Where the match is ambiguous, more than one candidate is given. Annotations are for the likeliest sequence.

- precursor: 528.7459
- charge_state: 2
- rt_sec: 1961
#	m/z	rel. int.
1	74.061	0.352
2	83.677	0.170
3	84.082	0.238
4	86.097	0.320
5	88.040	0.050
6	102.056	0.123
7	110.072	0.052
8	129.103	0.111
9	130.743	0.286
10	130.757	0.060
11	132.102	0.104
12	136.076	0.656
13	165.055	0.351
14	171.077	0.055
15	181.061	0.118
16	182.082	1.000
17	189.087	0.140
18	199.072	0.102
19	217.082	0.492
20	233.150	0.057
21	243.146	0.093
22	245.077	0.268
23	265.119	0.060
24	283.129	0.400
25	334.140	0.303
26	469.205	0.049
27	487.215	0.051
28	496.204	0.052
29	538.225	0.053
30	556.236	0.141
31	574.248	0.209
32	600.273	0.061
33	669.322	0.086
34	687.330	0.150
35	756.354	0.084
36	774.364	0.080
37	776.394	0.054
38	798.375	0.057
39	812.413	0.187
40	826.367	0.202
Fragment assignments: 74.06 imm. T; 84.08 imm. K-NH3; 86.10 imm. L/I; 88.04 a1; 102.06 imm. E; 136.08 imm. Y; 171.08 internal-ST-H2O; 182.08 y1; 189.09 internal-ST; 217.08 a2; 243.15 internal-NK; 245.08 b2; 265.12 y2-H2O; 283.13 y2; 469.21 b4-H2O; 487.22 b4; 556.24 b5-H2O; 574.25 b5; 669.32 b6-H2O; 687.33 b6; 756.35 b7-H2O; 774.36 b7; 812.41 y7
Top hit: DENKSLSTY 99%
Mods: none | Elemental formula: C44H69N11O19 | Precursor mass error: +0.1 ppm | Bonds covered: 6 of 8 | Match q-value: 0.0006 | Protein match: Mitogen-activated protein kinase kinase kinase 7 (MAP3K7, O43318) | Species: Homo sapiens | Precursor neutral mass: 1055.477 Da | Order not fixed by the main ion series: D1-E2, N3-K4

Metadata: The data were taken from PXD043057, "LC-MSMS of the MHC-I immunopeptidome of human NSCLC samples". Sample organism: Homo sapiens. Experimental condition: material: lung tumor tissue; clinical group: non-small cell lung carcinoma; extract: MHC class I immunoprecipitation (W6/32), eluted peptides. Proteolytic digestion was not part of the sample preparation. Measured on orbitrap.